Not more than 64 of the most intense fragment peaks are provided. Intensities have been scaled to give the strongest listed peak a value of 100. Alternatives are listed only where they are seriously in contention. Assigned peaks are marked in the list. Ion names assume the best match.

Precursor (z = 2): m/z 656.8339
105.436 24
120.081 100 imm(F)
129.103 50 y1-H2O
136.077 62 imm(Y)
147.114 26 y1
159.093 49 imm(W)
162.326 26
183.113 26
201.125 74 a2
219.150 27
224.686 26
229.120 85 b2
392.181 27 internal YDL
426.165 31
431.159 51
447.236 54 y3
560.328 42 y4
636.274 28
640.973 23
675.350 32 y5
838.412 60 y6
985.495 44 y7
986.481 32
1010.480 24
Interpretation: IDVFYDLWNK, 99%
PTMs: none
Formula: C64H89N13O17
Calculated monoisotopic mass: 1311.6499 Da
Cleavages seen: 7 of 9
Protein's organism: Saccharomyces cerevisiae
Measured neutral mass: 1311.653 Da

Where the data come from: The analysed material came from Saccharomyces cerevisiae. Sample details: material: mitochondria; genotype: wild type; method: Orbitrap Exploris 480, DDA positive mode. Digestion: trypsin. The peptide ions were fragmented by HCD.